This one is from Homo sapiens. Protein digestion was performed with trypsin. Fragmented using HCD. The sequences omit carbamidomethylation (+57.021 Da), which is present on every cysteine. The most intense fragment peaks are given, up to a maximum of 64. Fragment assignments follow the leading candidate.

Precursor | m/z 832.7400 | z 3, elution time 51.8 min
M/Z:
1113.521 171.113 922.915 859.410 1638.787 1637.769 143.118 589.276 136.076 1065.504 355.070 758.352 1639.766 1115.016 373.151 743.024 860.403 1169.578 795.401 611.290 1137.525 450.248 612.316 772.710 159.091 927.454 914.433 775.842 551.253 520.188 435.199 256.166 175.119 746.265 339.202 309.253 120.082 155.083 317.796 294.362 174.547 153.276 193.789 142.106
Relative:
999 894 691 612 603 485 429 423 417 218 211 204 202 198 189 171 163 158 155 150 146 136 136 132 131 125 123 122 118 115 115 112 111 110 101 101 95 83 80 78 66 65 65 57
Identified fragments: F immonium at 120.082, Y immonium at 136.076, a2 at 143.118, internal-PG at 155.083, W immonium at 159.091, b2 at 171.113, y1 at 175.119, internal-PLQ at 339.202, internal-TFW at 435.199, internal-PGPAEH at 589.276, y4 at 611.290, y5 at 758.352, y6 at 859.410, y18 2+ at 1113.521, y12 at 1637.769
Candidate sequences:
1. AVVPGPAEHPLQYNYTFWYSR as its M+1 isotope | 80%
2. AVVPGPAEHPLQ[Deamidated]YNYTFWYSR | 5%
From protein: Eukaryotic translation initiation factor 4E type 2 (EIF4E2, O60573)
Location: 46-66
Observed mass: 2495.198 Da (M+1 peak)